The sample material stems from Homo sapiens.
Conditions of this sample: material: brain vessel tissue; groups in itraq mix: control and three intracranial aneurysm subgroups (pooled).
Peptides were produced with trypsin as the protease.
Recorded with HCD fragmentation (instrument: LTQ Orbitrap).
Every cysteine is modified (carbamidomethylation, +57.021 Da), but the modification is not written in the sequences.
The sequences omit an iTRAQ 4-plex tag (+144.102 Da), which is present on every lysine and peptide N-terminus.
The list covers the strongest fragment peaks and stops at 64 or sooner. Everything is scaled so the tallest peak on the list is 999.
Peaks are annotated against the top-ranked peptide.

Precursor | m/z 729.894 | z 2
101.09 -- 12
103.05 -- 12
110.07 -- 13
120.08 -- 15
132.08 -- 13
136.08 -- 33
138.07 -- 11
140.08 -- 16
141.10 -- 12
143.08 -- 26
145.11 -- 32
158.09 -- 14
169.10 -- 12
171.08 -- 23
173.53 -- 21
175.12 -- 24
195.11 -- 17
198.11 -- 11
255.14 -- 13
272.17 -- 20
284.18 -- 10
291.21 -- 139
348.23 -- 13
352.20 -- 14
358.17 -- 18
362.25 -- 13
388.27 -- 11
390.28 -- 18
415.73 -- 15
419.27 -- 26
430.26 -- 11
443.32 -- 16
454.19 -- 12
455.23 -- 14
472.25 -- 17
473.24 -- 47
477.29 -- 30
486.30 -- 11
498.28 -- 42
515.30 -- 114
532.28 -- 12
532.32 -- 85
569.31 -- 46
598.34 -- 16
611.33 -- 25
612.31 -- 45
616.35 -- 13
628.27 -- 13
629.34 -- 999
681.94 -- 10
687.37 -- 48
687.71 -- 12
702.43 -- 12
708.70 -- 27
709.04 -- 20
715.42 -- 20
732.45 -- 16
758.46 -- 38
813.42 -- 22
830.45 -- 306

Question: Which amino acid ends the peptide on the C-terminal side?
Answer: The residue is arginine (R).

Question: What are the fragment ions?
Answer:
175.12 y1 +R
272.17 y2 +P
532.28 y4 +PY
629.34 y5 +P
515.30 b3 +RVD
616.35 b4 +T
715.42 b5 +V
830.45 b6 +D
415.73 b6^2+
158.09 y1-17
255.14 y2-17
612.31 y5-17
498.28 b3-17
598.34 b4-18
813.42 b6-17
195.11 internal PP
358.17 internal PPY
455.23 internal PPYP
136.08 immonium Y
145.11 whole tag

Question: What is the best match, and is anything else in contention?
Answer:
1. RVDTVDPPYPR: 0.99

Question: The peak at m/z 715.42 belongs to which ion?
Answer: The peak at m/z 715.42 is assigned to b5, which represents the first 5 residues (RVDTV), charge 1+.

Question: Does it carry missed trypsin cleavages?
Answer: 1; cleavage was missed after R1.